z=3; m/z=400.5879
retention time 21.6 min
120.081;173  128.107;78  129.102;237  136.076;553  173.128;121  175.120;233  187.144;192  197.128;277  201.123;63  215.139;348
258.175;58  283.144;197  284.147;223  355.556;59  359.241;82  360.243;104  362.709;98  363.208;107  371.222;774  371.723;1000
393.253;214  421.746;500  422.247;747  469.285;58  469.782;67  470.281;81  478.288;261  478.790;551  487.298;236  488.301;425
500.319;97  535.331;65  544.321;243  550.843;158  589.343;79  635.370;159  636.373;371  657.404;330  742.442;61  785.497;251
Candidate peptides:
- VTTIKLGNVVR (prob. 99%)
Chemical formula: C53H98N16O15
Precursor error: +1.8 ppm
Intensity explained: 20%
Source protein: Uncharacterized protein (Amuc_1493, B2UL42)
Position in protein: 32-42
Species: Akkermansia muciniphila
Residues whose order the peaks leave open: T3-I4, N8-V10
What each peak is: 173.128 a(2); 175.120 y(1); 201.123 b(2); 393.253 y(7)^2+; 469.285 y(4)-18; 487.298 y(4); 500.319 y(9)^2+; 544.321 y(5); 550.843 y(10)^2+; 657.404 y(6); 785.497 y(7)

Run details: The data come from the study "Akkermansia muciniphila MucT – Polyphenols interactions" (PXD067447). The analysed material came from Akkermansia muciniphila ATCC BAA-835. Sample conditions: strain: MucT (ATCC BAA-835); material: cells; medium: basal medium; treatment: vehicle control; time: 12 h. Proteolysis: trypsin. Peptides were fragmented with HCD and the spectra were recorded on Orbitrap Exploris 480.